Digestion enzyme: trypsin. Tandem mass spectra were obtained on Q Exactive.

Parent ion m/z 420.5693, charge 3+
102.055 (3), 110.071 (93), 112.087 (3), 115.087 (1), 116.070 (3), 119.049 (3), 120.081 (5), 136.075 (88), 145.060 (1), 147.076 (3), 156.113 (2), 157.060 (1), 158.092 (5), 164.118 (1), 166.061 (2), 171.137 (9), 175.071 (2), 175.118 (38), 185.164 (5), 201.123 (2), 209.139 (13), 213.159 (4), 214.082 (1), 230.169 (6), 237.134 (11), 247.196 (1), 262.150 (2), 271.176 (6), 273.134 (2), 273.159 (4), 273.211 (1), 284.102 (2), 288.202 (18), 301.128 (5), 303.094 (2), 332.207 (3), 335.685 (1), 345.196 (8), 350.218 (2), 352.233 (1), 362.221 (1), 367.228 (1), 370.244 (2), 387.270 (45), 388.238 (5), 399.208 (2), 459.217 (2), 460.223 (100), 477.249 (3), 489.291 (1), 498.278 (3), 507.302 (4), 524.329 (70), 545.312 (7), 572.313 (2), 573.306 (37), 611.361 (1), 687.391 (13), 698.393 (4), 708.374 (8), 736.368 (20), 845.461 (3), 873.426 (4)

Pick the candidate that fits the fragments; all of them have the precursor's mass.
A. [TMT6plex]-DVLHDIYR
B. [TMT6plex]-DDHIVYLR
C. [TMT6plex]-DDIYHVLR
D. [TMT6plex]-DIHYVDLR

C - [TMT6plex]-DDIYHVLR. b and y ions matched to peaks: 2 for A, 5 for B, 10 for C and 3 for D.

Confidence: 99%
Fragment annotation:
  460.223 b2
  110.071 immonium H
  136.075 immonium Y
  524.329 y4
  387.270 y3
  175.118 y1
  573.306 b3
  736.368 b4
  288.202 y2
  687.391 y5
  209.139 int. HV-CO
  237.134 int. HV
  345.196 b1
  708.374 a4
  545.312 a3
  271.176 y2-NH3
  230.169 tag ion
  158.092 y1-NH3
  185.164 int. VL-CO
  301.128 int. YH
  507.302 y4-NH3
  873.426 b5
  213.159 int. VL
  112.087 immonium R-NH3
  370.244 y3-NH3
  273.134 int. YH-CO
  350.218 int. HVL
  335.685 y5-NH3++